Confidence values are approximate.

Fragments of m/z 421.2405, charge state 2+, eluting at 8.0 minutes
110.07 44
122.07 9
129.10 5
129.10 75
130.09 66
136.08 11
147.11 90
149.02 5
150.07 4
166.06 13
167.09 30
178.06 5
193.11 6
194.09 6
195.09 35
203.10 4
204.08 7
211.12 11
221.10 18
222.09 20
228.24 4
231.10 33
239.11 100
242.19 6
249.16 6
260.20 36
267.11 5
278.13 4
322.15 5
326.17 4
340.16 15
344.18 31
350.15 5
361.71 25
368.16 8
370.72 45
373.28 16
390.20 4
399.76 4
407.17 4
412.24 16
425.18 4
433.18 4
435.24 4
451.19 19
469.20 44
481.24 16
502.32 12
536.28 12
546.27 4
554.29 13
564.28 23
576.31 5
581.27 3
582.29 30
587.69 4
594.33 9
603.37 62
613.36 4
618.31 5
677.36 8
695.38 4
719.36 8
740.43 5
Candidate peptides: {"THTEILK": "confident"}
Modifications: none | Cleavages seen: 6 of 6 | Species: Bos taurus | Observed mass: 840.466 Da | Termini: one end was not made by the enzyme
Peaks accounted for:
110.07 44 immonium H
122.07 9 ?
129.10 5 ?
129.10 75 y1-H2O
130.09 66 y1-NH3
136.08 11 ?
147.11 90 y1
149.02 5 ?
150.07 4 ?
166.06 13 ?
167.09 30 ?
178.06 5 ?
193.11 6 ?
194.09 6 ?
195.09 35 ?
203.10 4 internal-TE-CO
204.08 7 ?
211.12 11 a2
221.10 18 b2-H2O
222.09 20 ?
228.24 4 ?
231.10 33 internal-TE
239.11 100 b2
242.19 6 y2-H2O
249.16 6 ?
260.20 36 y2
267.11 5 ?
278.13 4 ?
322.15 5 b3-H2O
326.17 4 internal-TEI-H2O
340.16 15 b3
344.18 31 internal-TEI
350.15 5 internal-HTE-H2O
361.71 25 y6-H2O(2+)
368.16 8 internal-HTE
370.72 45 y6(2+)
373.28 16 y3
390.20 4 ?
399.76 4 ?
407.17 4 ?
412.24 16 precursor-H2O(2+)
425.18 4 ?
433.18 4 ?
435.24 4 ?
451.19 19 b4-H2O
469.20 44 b4
481.24 16 internal-HTEI
502.32 12 y4
536.28 12 ?
546.27 4 ?
554.29 13 a5
564.28 23 b5-H2O
576.31 5 ?
581.27 3 ?
582.29 30 b5
587.69 4 ?
594.33 9 ?
603.37 62 y5
613.36 4 ?
618.31 5 ?
677.36 8 b6-H2O
695.38 4 b6
719.36 8 ?
740.43 5 y6

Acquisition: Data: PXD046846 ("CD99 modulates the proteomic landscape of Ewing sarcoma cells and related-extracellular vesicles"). Derived from Homo sapiens. Experimental condition: strain: TC-71; material: extracellular vesicles from cell culture medium; health: Ewing sarcoma; medium: IMDM with 10% vesicle-depleted fetal bovine serum; time: 24 h conditioning; extract: RIPA lysate, tryptic digest. Digestion of the proteins employed trypsin. Which instrument? Q Exactive.